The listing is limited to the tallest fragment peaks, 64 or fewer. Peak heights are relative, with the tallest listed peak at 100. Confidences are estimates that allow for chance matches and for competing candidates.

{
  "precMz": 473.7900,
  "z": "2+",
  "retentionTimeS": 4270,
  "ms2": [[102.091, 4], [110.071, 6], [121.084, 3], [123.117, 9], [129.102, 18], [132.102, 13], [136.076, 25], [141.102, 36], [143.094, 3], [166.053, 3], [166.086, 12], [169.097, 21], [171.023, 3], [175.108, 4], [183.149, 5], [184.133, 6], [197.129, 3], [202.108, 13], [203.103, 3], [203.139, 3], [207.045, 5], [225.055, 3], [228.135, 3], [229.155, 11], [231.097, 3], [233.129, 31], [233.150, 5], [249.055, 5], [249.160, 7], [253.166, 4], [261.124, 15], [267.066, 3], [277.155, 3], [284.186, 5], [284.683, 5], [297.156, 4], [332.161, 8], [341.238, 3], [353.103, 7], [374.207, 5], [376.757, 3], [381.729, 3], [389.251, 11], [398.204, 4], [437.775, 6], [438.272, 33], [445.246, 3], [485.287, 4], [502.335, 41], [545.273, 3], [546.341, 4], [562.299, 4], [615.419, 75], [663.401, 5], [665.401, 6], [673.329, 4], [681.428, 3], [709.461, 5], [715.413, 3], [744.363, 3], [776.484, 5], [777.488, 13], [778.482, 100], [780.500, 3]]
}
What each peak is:
132.102,y1
136.076,immonium Y
141.102,a2
169.097,b2
233.129,internal PY-CO
233.150,y2
249.160,internal YL-CO
261.124,internal PY
277.155,internal YL
332.161,b3
374.207,internal PYL
389.251,y3
438.272,y7++
445.246,b4
502.335,y4
546.341,internal YLLR
615.419,y5
778.482,y6
Peptide call: APYLLRTL (prob. 99%)
PTMs: none; Explained intensity: 65%; Protein's organism: Homo sapiens; Neutral mass: 945.565 Da; Order not fixed by the main ion series: none

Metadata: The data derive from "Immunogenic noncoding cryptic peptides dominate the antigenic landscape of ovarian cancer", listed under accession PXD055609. The analysed material came from Homo sapiens. Experimental condition: clinical group: metastatic ovarian cancer; extract: HLA class I immunopeptidome. The spectra come from peptides that were not subjected to protease digestion. Acquired on Orbitrap Eclipse with HCD.